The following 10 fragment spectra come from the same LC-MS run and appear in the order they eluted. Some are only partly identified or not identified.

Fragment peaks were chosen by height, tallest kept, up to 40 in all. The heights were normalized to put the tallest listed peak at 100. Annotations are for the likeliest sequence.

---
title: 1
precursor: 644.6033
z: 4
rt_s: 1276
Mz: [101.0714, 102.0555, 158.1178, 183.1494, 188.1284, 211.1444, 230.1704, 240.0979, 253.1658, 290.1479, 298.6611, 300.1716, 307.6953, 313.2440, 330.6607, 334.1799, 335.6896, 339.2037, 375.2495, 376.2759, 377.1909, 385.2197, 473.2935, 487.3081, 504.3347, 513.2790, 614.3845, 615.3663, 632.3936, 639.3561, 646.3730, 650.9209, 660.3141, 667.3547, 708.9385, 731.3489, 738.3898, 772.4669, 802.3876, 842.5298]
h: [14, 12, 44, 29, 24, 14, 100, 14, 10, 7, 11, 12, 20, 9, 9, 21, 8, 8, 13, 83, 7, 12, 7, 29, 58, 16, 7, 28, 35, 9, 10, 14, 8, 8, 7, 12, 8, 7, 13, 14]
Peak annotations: 376.2759: y1 +K(tmt); 504.3347: y2 +Q; 632.3936: y3 +Q; 842.5298: y5 +PL; 650.9209: y7^2 +K(tmt)T; 772.4669: y9^2 +QD; 385.2197: b3 +IRD; 513.2790: b4 +Q; 660.3141: b5 +M(ox); 330.6607: b5^2; 731.3489: b6 +A; 802.3876: b7 +A; 487.3081: y2-NH3; 614.3845: y3-H2O; 615.3663: y3-NH3; 253.1658: b2-NH3; 667.3547: b6-CH4SO; 738.3898: b7-CH4SO; 183.1494: int PL-CO; 211.1444: int PL; 339.2037: int PLQ; 473.2935: int DK(tmt); 101.0714: immonium Q; 102.0555: immonium E; 230.1704: intact tag
Call: IRDQM(ox)AATEQDK(tmt)TPLQQK(tmt)
Confidence: almost certain
Elemental formula: C103[13C]8H189N29[15N]2O36S
Monoisotopic mass: 2574.3841 Da
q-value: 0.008
Source protein: Sarcoplasmic/endoplasmic reticulum calcium ATPase 1 (Atp2a1, Q8R429)
Protein positions: 235-252
Order not shown by the fragments: I1-D3, T8-E9, Q10-D11, K12-T13, P14-L15

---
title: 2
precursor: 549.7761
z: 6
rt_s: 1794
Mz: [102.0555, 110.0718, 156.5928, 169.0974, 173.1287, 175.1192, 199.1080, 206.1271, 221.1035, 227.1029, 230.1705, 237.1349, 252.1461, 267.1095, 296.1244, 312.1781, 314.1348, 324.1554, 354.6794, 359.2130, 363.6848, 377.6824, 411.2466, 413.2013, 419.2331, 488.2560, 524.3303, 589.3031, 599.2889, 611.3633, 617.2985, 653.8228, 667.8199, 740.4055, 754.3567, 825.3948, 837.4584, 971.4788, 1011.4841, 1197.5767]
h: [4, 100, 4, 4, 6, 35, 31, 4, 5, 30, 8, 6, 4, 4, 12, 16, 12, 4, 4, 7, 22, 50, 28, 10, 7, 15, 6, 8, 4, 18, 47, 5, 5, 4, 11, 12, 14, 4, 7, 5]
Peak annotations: 175.1192: y1 +R; 312.1781: y2 +H; 156.5928: y2^2; 411.2466: y3 +V; 206.1271: y3^2; 524.3303: y4 +I; 611.3633: y5 +S; 740.4055: y6 +E; 837.4584: y7 +P; 419.2331: y7^2; 359.2130: b1 +(tmt)-E; 488.2560: b2 +E; 617.2985: b3 +E; 754.3567: b4 +H; 377.6824: b4^2; 825.3948: b5 +A; 413.2013: b5^2; 1011.4841: b15^2; 599.2889: b3-H2O; 589.3031: a3; 169.0974: int AP; 199.1080: int PE-CO; 227.1029: int PE; 237.1349: int VH; 267.1095: int EH; 296.1244: int PES-H2O; 314.1348: int PES; 324.1554: int PEP; 102.0555: immonium E; 110.0718: immonium H; 230.1705: intact tag
Call: (tmt)-EEEHAPESIVQREEEHAPEPESIVHR with an M+1 precursor
Confidence: less likely
Competing matches: (tmt)-EEEHAPEPIVHRE(-h2o)EEHAPEPESIVHR, less likely; (tmt)-EEEHAPEPIVHREE(-h2o)EHAPEPESIVHR, less likely; (tmt)-EEEHAPEPIVHREEE(-h2o)HAPEPESIVHR, less likely

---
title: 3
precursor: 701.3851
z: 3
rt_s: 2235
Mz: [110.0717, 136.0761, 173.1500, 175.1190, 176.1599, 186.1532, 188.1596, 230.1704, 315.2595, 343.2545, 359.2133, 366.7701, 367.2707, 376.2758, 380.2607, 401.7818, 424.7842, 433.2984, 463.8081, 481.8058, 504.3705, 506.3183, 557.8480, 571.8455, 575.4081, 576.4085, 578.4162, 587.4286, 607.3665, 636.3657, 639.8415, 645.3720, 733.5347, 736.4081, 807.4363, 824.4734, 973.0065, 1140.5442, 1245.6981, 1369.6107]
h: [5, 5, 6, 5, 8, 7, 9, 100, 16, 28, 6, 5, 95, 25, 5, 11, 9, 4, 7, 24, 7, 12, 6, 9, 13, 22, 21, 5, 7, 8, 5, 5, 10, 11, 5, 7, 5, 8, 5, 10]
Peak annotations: 376.2758: y1 +K(tmt); 733.5347: y2 +K(tmt); 367.2707: y2^2; 424.7842: y3^2 +D; 481.8058: y4^2 +N; 343.2545: b1 +(tmt)-L; 506.3183: b2 +Y; 607.3665: b3 +T; 736.4081: b4 +E; 1140.5442: b7 +AW(diox)D; 1369.6107: b9 +ND; 639.8415: y6-NH3^2; 315.2595: a1; 136.0761: immonium Y; 230.1704: intact tag
Call: (tmt)-LYTEAW(diox)DNDK(tmt)K(tmt)
Confidence: highly likely
Elemental formula: C86[13C]12H151N18[15N]3O29
Monoisotopic mass: 2101.1300 Da
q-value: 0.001
Source protein: Nebulin (Neb, A0A571BF58)
Protein positions: 3689-3699
Order not shown by the fragments: A5-D7

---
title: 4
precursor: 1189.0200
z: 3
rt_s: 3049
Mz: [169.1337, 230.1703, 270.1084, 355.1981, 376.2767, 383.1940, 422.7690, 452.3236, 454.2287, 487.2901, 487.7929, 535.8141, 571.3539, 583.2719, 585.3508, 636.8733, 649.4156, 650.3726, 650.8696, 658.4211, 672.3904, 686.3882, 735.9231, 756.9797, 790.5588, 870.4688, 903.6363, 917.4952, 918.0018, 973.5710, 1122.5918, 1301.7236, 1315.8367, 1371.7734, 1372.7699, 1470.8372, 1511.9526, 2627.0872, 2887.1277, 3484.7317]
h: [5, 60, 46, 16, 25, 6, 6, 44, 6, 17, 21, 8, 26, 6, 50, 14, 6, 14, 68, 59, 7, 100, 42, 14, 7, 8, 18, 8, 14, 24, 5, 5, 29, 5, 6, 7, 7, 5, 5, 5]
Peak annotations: 376.2767: y1 +K(tmt); 790.5588: y3 +GK(tmt); 903.6363: y4 +L; 452.3236: y4^2; 1315.8367: y8; 658.4211: y8^2; 1511.9526: y10 +PV; 422.7690: b3^2 +(tmt)-EQK(tmt); 973.5710: b4 +E; 487.2901: b4^2; 535.8141: b5^2 +P; 585.3508: b6^2 +V; 650.8696: b7^2 +M; 1371.7734: b8 +A; 686.3882: b8^2; 1470.8372: b9 +V; 735.9231: b9^2; 870.4688: b12^2 +PGD; 649.4156: y8-H2O^2; 918.0018: b13-H2O^2; 270.1084: int PGD; 383.1940: int PGDL; 454.2287: int PGDLA; 583.2719: int PGDLAE; 230.1703: intact tag; 487.7929: b4^2 13C; 1372.7699: b8 13C
Call: (tmt)-EQK(tmt)EPVMAVPGDLAEPVPSLDLGK(tmt)K(tmt) with an M+1 precursor
Confidence: almost certain
Elemental formula: C149[13C]16H275N33[15N]4O46S
Monoisotopic mass: 3563.0456 Da
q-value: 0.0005
Source protein: Myozenin-3 (Myoz3, Q8R4E4)
Protein positions: 5-29
Order not shown by the fragments: E1-K3, P10-D12, L13-E15, P16-V17, P18-D21, G23-K24

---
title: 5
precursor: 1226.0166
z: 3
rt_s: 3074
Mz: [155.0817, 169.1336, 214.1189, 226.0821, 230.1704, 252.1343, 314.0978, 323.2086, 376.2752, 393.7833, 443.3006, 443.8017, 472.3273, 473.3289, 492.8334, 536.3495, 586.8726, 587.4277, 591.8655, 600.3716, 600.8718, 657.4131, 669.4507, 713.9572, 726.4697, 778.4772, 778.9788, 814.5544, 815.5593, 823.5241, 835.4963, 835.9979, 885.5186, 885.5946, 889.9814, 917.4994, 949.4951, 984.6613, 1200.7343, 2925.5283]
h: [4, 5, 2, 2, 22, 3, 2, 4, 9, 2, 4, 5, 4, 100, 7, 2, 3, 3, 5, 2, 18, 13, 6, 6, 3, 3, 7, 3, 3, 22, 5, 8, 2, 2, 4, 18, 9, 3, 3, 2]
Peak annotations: 376.2752: y1 +K(tmt); 473.3289: y2 +P; 669.4507: y4 +PV; 726.4697: y5 +G; 823.5241: y6 +P; 587.4277: b1 +(tmt)-K(tmt); 814.5544: b3 +QV; 885.5946: b4 +A; 443.3006: b4^2; 984.6613: b5 +V; 492.8334: b5^2; 536.3495: b6^2 +S; 1200.7343: b7 +E; 600.8718: b7^2; 657.4131: b8^2 +L; 713.9572: b9^2 +L; 778.4772: b10^2 +E; 835.4963: b11^2 +N; 591.8655: b7-H2O^2; 155.0817: int PG; 214.1189: int NV; 252.1343: int PGP; 230.1704: intact tag; 443.8017: b4^2 13C; 778.9788: b10^2 13C; 815.5593: b3 13C; 835.9979: b11^2 13C
Call: (tmt)-K(tmt)QVAVSELLENVGQVNEQDGGAQPGPVPK(tmt) with an M+1 precursor
Confidence: more likely than not
Competing matches: (tmt)-K(tmt)QVAVSELLEN(deam)VGQVNEQDGGAQPGPVPK(tmt), less likely; (tmt)-K(tmt)QVAVSELLENVGQVN(deam)EQDGGAQPGPVPK(tmt), less likely
A deamidated peptide is hard to tell from a heavier isotope of the unmodified one.
Source protein: Wolframin (Wfs1, P56695)
Protein positions: 194-222

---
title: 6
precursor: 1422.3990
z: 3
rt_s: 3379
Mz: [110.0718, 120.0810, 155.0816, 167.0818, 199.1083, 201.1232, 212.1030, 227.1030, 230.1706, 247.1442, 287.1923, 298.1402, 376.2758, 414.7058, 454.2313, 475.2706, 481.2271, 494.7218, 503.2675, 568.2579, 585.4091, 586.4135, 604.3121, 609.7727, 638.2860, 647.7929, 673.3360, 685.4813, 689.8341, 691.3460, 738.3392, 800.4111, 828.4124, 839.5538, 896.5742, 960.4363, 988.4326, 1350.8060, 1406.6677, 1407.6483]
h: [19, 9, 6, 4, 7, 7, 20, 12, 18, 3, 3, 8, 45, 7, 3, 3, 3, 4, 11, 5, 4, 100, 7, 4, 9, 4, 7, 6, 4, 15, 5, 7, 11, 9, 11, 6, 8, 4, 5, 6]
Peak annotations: 376.2758: y1 +K(tmt); 586.4135: y3 +PI; 685.4813: y4 +V; 839.5538: y6 +PG; 896.5742: y7 +G; 287.1923: b1 +(tmt)-G; 503.2675: b3 +SE; 604.3121: b4 +T; 691.3460: b5 +S; 828.4124: b6 +H; 414.7058: b6^2; 988.4326: b7 +C(cam); 494.7218: b7^2; 568.2579: b8^2 +F; 1406.6677: b11 +TGL; 960.4363: b16^2; 673.3360: b5-H2O; 609.7727: b9-H2O^2; 638.2860: b10-H2O^2; 738.3392: b12-H2O^2; 475.2706: a3; 800.4111: a6; 155.0816: int GP; 199.1083: int TP; 201.1232: int LS; 212.1030: int PN; 227.1030: int PE; 247.1442: int VF; 298.1402: int PEA; 454.2313: int PNLE; 110.0718: immonium H; 120.0810: immonium F; 230.1706: intact tag
Call: (tmt)-GSETSHC(cam)FTGLSPEAEYGVTVFVQTPNLEGPGVPIK(tmt) with an M+2 precursor
Confidence: highly likely
Competing matches: (tmt)-GSETSHC(cam)FTGLSPEAEYGVTVFVQTPN(deam)LEGPGVPIK(tmt) with an M+1 precursor, less likely
A deamidated peptide is hard to tell from a heavier isotope of the unmodified one.
Elemental formula: C185[13C]8H298N44[15N]2O60S
Monoisotopic mass: 4262.1611 Da
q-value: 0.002
Source protein: Collagen alpha-1(XII) chain (Col12a1, Q60847)
Protein positions: 2254-2289
Order not shown by the fragments: S2-E3, T9-L11, S12-E16, Y17-E29, P31-G32, P34-I35

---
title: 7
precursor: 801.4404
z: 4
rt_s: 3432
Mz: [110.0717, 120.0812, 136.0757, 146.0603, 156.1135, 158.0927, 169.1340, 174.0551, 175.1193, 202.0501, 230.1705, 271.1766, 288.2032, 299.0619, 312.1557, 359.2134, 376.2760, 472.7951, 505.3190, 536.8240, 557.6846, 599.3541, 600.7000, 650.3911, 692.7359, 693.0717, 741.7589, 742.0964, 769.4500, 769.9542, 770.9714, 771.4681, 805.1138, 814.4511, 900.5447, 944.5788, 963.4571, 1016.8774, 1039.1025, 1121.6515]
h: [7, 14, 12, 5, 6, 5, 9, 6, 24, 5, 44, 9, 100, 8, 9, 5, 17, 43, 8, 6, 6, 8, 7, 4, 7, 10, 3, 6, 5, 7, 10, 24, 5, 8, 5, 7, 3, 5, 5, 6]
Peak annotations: 175.1193: y1 +R; 288.2032: y2 +L; 599.3541: y5 +PVD; 359.2134: b1 +(tmt)-E; 944.5788: b4 +K(tmt)LD; 472.7951: b4^2; 536.8240: b5^2 +Q; 557.6846: b8^3 +LK(tmt)Q; 900.5447: b9^2 +E; 600.7000: b9^3; 692.7359: b11^3 +FE; 741.7589: b12^3 +F; 814.4511: b13^3 +W(diox); 158.0927: y1-NH3; 271.1766: y2-NH3; 963.4571: y7-NH3; 312.1557: int PVD; 120.0812: immonium F; 136.0757: immonium Y; 230.1705: intact tag; 693.0717: b11^3 13C; 742.0964: b12^3 13C
Call: (tmt)-EK(tmt)LDQLK(tmt)QEFEFW(diox)YPVDLR
Confidence: highly likely
Elemental formula: C141[13C]12H231N30[15N]3O41
Monoisotopic mass: 3201.7319 Da
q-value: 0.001
Source protein: Leucine--tRNA ligase, cytoplasmic (Lars1, Q8BMJ2)
Protein positions: 655-673
Order not shown by the fragments: K2-D4, L6-Q8, F10-E11, P15-D17

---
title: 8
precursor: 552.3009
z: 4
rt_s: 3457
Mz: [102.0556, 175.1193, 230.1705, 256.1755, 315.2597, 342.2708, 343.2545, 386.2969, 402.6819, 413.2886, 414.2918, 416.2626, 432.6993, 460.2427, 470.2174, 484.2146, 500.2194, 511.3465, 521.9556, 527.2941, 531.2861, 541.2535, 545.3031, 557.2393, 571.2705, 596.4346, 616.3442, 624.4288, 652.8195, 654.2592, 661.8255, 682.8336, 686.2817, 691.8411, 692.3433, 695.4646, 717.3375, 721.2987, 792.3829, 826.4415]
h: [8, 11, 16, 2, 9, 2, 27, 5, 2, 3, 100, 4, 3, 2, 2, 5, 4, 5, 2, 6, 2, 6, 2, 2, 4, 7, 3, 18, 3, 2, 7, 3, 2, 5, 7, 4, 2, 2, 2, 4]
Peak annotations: none
Call: unassigned

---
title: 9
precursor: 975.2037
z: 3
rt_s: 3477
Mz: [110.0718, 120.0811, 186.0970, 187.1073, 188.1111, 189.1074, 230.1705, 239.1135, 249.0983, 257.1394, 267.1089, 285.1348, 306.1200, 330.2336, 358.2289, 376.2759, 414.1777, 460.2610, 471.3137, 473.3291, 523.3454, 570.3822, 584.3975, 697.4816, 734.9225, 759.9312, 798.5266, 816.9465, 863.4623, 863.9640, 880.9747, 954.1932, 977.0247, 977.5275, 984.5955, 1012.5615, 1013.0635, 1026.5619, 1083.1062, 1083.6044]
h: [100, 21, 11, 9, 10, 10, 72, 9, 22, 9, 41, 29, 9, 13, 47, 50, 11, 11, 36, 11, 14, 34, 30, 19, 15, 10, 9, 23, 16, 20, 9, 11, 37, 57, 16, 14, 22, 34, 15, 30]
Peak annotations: 358.2289: b1 +(tmt)-Q; 471.3137: b2 +L; 584.3975: b3 +L; 697.4816: b4 +L; 798.5266: b5 +T; 984.5955: b7 +AD; 734.9225: b11^2; 863.4623: b13^2 +PC(cam); 977.0247: b16^2 +IGG; 1026.5619: b17^2 +V; 1083.1062: b18^2 +I; 330.2336: a1; 239.1135: int HE-CO; 249.0983: int HE-H2O; 257.1394: int FH-CO; 267.1089: int HE; 285.1348: int FH; 414.1777: int FHE; 110.0718: immonium H; 120.0811: immonium F; 230.1705: intact tag; 863.9640: b13^2 13C; 977.5275: b16^2 13C; 1083.6044: b18^2 13C
Call: (tmt)-QLLLTADDRVNPC(cam)IGGVILFHETL
Confidence: highly likely
Elemental formula: C128[13C]4H216N33[15N]O38S
Monoisotopic mass: 2922.5840 Da
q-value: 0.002
Peptide ends: one end was not made by the enzyme
Order not shown by the fragments: A6-D7, D8-N11, P12-C13, I14-G16, L19-L24

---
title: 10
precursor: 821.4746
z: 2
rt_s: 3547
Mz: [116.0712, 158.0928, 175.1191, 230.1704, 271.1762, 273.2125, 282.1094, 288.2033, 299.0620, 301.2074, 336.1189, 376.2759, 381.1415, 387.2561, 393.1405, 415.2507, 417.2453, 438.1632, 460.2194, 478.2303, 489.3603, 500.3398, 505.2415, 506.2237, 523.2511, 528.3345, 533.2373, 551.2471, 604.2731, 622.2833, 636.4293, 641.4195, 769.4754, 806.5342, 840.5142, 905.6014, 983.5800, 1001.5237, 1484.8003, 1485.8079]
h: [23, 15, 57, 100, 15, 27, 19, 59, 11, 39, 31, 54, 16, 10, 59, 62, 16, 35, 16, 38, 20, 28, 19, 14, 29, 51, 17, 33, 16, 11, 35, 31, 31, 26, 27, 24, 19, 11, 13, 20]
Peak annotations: 175.1191: y1 +R; 288.2033: y2 +L; 417.2453: y3 +E; 1001.5237: y8; 301.2074: b1 +(tmt)-A; 415.2507: b2 +N; 528.3345: b3 +L; 641.4195: b4 +L; 769.4754: b5 +Q; 840.5142: b6 +A; 983.5800: b7 +E(me); 158.0928: y1-NH3; 271.1762: y2-NH3; 273.2125: a1; 387.2561: a2; 500.3398: a3; 230.1704: intact tag
Call: (tmt)-ANLLQAE(me)VE(me)ELR
Confidence: highly likely
Elemental formula: C69[13C]4H125N18[15N]O23
Monoisotopic mass: 1640.9300 Da
Source protein: Myosin-3 (Myh3, P13541)
Protein positions: 1679-1690
Order not shown by the fragments: V8-E9

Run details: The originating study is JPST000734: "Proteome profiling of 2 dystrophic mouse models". Sampled organism(s): Mus musculus. Experimental condition: strain: C57BL/6 background; material: tibialis anterior muscle; health: mixed: healthy and Duchenne muscular dystrophy models; time: 80 weeks of age; multiplexed genotypes: wild type, mdx, mdx52 (3 mice each); fraction: IEF fraction 48. Enzyme: trypsin. Setup: Q Exactive, HCD.